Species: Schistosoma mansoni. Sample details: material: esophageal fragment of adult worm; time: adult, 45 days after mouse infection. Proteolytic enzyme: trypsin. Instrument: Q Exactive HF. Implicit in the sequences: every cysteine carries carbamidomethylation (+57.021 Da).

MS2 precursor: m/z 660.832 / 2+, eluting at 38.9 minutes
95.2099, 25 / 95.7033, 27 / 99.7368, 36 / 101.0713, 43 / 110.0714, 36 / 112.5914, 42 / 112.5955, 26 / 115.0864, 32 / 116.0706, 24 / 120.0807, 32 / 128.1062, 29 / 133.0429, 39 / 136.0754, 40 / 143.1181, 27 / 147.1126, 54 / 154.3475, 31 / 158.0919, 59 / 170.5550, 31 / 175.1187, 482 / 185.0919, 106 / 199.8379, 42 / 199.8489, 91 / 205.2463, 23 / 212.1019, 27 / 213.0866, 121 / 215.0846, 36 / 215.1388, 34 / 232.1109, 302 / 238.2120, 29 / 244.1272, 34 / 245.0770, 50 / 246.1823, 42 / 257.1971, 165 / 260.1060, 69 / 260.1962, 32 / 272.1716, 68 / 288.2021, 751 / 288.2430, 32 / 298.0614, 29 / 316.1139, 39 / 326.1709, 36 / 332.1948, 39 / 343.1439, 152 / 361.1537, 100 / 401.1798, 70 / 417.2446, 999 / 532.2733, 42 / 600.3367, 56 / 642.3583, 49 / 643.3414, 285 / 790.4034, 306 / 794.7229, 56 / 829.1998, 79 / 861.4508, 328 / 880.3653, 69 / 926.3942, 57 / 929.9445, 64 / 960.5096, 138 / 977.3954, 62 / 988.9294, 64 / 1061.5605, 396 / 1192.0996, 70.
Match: CVTVAGELSQTR (very likely, 90%)
Modified residues: only the fixed ones; Molecular formula: C53H93N17O20S; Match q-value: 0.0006; Species: Schistosoma mansoni; Neutral mass: 1319.649 Da; Stretches of unproven order: C1-V2, V4-A5, G6-T11
Marked peaks: 175.12 is y1 | 1061.56 is y10 | 790.40 is y7 | 232.11 is a2 | 343.14 is b3-H2O | 960.51 is y9 | 361.15 is b3 | 260.11 is b2 | 158.09 is y1-NH3 | 101.07 is Q immonium | 133.04 is a1